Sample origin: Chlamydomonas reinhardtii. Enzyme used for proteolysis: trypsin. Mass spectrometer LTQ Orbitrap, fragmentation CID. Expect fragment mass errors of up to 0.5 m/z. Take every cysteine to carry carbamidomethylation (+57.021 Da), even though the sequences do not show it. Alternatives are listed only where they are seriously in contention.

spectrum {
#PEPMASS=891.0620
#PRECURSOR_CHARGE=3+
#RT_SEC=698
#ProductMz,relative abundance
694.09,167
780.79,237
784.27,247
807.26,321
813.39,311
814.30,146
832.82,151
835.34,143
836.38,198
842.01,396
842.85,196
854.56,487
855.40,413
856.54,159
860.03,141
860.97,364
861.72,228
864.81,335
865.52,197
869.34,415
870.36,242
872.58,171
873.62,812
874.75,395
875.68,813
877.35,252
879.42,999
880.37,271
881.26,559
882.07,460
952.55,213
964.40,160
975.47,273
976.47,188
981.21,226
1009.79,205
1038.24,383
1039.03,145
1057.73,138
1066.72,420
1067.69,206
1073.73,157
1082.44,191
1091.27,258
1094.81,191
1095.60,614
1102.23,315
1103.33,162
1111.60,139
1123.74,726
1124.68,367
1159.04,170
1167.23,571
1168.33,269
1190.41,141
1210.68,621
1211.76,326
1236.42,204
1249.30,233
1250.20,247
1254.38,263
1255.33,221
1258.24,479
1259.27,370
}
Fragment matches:
780.79 → y16^2
854.56 → y17^2 +F
964.40 → b12
1111.60 → b13 +F
869.34 → b20^2
1091.27 → b25^2
1249.30 → b28^2 +VCG
975.47 → y10-NH3
694.09 → y14^2 or b9
976.47 → y10-NH3 M+1
ID: FSSSGGGGGGGRFSSSSGYGGGSSRVCGR (good, 90%)
Elemental formula: C106H163N39O41S
Matched intensity: 13%
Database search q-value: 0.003
Precursor neutral mass: 2670.164 Da
Order not fixed by the main ion series: F1-R12, S14-G20, G21-R25, V26-G28